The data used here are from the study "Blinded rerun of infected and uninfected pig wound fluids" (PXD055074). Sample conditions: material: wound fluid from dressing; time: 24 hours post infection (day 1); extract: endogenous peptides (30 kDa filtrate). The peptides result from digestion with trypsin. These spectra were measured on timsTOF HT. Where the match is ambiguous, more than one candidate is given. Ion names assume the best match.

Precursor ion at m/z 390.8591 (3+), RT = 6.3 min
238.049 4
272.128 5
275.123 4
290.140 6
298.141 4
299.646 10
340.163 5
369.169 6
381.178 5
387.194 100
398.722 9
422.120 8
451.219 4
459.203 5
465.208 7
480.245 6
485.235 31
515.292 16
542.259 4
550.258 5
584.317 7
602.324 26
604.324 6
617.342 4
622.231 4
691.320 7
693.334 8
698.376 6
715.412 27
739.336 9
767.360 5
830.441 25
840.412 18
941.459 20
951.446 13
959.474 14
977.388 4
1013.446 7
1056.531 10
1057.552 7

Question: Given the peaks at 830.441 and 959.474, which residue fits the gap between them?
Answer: The distance between the peaks is 129.033, which fits the residue mass of glutamate (E), 129.043.

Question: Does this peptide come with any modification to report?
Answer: The answer is no.

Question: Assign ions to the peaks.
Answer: 387.194 y3; 515.292 y4; 602.324 y5; 715.412 y6; 830.441 y7; 959.474 y8; 480.245 y8(2+); 1056.531 y9; 584.317 y5-H2O; 698.376 y6-NH3; 941.459 y8-H2O; 767.360 b7-NH3

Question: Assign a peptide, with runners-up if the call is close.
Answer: NPEDLSKPDR
Conf.: very high

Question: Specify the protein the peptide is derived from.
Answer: Fibrinogen gamma chain (FGG, A0A8D1JIK3), residues 96 to 105; it is shared, with other genes numbering 2.